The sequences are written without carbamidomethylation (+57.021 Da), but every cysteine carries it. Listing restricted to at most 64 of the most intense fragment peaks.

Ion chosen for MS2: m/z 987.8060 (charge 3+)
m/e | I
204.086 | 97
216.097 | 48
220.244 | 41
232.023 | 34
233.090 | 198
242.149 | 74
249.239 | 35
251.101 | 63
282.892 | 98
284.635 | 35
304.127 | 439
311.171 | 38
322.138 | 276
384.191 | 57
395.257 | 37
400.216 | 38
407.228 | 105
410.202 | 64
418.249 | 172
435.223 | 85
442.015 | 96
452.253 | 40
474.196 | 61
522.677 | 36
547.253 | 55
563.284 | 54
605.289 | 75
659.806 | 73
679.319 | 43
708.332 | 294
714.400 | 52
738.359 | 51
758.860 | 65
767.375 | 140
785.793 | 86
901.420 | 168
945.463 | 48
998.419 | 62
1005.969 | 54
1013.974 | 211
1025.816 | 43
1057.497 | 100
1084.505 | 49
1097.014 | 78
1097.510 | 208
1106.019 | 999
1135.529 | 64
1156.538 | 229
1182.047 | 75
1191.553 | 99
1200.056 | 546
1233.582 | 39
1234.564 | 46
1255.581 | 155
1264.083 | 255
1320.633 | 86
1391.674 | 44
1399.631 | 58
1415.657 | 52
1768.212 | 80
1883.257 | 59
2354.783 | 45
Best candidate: YSALQSTPSPQPSTTPPQNPDSFDSRR
Estimated confidence: 99%
Mods: none
Mass error: +2.1 ppm
Intensity explained: 76%
Observed mass: 2960.396 Da
Peak assignments: 216.097 = QS internal | 233.090 = b2-H2O | 242.149 = LQ internal | 251.101 = b2 | 304.127 = b3-H2O | 322.138 = b3 | 384.191 = y6^2 | 400.216 = SALQ internal | 407.228 = a4 | 410.202 = PSPQ internal | 418.249 = y3 | 435.223 = b4 | 547.253 = y9^2 | 563.284 = b5 | 659.806 = y11^2 | 708.332 = y12^2 | 758.860 = y13^2 | 767.375 = y6 | 901.420 = y16^2 | 1013.974 = y18^2 | 1057.497 = y19^2 | 1097.014 = y20-H2O^2 | 1097.510 = y20-NH3^2 | 1106.019 = y20^2 | 1156.538 = y21^2 | 1191.553 = y22-NH3^2 | 1200.056 = y22^2 | 1255.581 = y23-NH3^2 | 1264.083 = y23^2 | 1320.633 = y24^2 | 1415.657 = y12

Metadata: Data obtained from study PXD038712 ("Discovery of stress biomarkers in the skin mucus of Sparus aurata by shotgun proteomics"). The sample was taken from Sparus aurata. Recorded for this sample: material: skin mucus; treatment: hypoxia. Digestion of the proteins employed trypsin. Analysis was carried out on Q Exactive.